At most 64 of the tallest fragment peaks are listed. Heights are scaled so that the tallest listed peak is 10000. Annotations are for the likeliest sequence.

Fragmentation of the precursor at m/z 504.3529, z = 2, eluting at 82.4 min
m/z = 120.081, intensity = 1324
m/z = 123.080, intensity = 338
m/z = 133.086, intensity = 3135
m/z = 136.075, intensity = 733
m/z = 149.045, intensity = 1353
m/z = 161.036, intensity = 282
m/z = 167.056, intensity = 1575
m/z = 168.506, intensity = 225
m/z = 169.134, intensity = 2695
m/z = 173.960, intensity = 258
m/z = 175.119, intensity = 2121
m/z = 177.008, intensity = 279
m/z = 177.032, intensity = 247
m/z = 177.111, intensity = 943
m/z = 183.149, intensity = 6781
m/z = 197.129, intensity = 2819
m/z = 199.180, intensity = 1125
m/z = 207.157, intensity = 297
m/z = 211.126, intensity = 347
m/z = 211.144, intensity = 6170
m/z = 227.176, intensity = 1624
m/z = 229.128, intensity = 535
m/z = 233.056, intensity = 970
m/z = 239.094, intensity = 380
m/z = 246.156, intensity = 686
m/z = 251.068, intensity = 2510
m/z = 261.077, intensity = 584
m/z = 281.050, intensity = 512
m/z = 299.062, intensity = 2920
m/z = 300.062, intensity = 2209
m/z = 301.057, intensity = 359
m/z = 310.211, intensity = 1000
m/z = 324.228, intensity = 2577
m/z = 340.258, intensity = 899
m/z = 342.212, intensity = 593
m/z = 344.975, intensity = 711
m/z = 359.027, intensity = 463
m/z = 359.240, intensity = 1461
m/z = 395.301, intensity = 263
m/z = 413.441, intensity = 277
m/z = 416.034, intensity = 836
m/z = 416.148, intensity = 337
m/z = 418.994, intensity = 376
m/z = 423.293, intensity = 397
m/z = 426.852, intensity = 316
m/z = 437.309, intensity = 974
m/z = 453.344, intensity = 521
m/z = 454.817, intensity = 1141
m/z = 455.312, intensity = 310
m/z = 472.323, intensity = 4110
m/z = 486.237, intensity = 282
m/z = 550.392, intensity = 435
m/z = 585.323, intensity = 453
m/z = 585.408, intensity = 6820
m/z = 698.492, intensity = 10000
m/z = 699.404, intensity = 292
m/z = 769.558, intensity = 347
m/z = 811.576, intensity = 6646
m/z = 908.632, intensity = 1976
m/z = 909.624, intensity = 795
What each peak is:
169.134  a2
175.119  y1
183.149  internal PL-CO
197.129  b2
199.180  internal LL-CO
211.144  internal PL
227.176  internal LL
229.128  y2-NH3
246.156  y2
310.211  b3
324.228  internal PLL
340.258  internal LLL
342.212  y3-NH3
359.240  y3
395.301  a4
423.293  b4
437.309  internal PLLL
453.344  internal LLLL
454.817  y8(2+)
472.323  y4
550.392  internal PLLLL
585.408  y5
698.492  y6
811.576  y7
908.632  y8
ID: VPLLLLIAR
Posterior probability: 99%
Alternatives: nothing close
Mods: none | Calculated mass: 1006.6903 Da | Error: +1.0 ppm | Explained intensity: 70% | Bond coverage: 8 of 8 | From protein: Uncharacterized protein (PTSG_08224, F2UIC8) | Protein positions: 105-113 | Species: Salpingoeca rosetta | Measured neutral mass: 1006.691 Da

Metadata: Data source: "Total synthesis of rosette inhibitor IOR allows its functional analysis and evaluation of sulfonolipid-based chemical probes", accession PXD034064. Photoaffinity probe (7.5 µM) labelling with UV crosslinking, then click chemistry to biotin-TAMRA. Streptavidin enrichment with on-bead trypsin/Lys-C digestion, or in-gel digestion. Nano-LC on a 50 cm C18 column, DDA on Q Exactive Plus/HF. Digestion of the proteins employed trypsin.